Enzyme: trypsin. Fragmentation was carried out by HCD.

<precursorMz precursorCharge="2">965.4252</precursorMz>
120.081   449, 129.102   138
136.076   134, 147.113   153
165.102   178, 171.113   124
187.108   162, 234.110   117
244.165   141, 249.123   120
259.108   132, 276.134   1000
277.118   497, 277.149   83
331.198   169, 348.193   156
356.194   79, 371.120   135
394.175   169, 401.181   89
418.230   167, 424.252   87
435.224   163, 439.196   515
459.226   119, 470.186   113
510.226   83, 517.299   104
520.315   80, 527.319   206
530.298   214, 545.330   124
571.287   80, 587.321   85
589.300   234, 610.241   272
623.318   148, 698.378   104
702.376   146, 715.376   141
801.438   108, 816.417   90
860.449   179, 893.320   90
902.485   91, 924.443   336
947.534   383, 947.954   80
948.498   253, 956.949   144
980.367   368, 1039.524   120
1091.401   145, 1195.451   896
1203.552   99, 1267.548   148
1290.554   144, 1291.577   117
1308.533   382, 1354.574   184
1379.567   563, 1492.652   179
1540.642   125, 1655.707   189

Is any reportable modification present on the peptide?
The answer is yes: oxidation on M13.

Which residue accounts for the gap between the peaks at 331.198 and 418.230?
It works out to 87.032, which fits serine (S) (residue mass 87.032).

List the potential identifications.
FEIGESGGNDPYM(+15.99)VSSPK
Certainty: secure
Close rivals: -

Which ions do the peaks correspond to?
immonium F at 120.081, y1-H2O at 129.102, immonium Y at 136.076, y1 at 147.113, y2 at 244.165, a2 at 249.123, b2-H2O at 259.108, b2 at 277.118, y3 at 331.198, y4 at 418.230, y5 at 517.299, y8-CH4SO at 860.449, y8 at 924.443, y12 at 1267.548, y13 at 1354.574, y15 at 1540.642